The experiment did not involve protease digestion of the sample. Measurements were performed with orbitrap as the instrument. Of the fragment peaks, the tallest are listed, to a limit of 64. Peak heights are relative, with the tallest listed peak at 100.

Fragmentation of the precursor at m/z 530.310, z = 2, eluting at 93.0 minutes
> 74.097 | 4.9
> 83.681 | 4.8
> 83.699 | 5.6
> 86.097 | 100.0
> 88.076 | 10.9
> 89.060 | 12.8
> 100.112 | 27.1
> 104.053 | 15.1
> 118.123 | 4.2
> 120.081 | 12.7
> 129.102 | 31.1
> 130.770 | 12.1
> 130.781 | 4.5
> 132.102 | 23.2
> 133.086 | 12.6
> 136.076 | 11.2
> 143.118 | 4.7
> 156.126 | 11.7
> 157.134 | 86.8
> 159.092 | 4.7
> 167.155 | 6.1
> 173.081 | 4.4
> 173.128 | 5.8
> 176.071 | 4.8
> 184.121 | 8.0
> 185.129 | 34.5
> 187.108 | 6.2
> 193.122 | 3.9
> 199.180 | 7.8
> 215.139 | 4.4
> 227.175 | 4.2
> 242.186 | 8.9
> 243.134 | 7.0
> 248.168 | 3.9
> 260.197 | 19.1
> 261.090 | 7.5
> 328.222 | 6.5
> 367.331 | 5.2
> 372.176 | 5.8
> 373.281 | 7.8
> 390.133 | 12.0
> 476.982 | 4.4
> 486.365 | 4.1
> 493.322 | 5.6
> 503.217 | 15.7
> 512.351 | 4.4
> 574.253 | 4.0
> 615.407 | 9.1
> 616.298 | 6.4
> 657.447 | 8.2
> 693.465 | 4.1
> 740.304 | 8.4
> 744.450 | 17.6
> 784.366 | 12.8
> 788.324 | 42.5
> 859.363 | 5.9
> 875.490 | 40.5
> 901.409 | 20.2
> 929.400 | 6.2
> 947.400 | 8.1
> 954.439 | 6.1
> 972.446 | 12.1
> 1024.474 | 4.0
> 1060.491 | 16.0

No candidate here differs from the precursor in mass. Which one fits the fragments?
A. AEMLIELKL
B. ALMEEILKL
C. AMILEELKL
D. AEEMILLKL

Candidate B. The b and y ion matches total 4 for A, 9 for B, 4 for C and 5 for D.

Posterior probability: 99%
Fragment annotation: [(86.10, "imm(L/I)"), (104.05, "imm(M)"), (132.10, "y1"), (157.13, "a2"), (185.13, "b2"), (199.18, "IL-CO internal"), (215.14, "EI-CO internal"), (227.18, "IL internal"), (242.19, "y2-H2O"), (243.13, "EI internal"), (260.20, "y2"), (261.09, "ME internal"), (372.18, "EEI internal"), (373.28, "y3"), (390.13, "MEE internal"), (486.37, "y4"), (503.22, "LMEE internal"), (574.25, "b5"), (615.41, "y5"), (744.45, "y6"), (875.49, "y7")]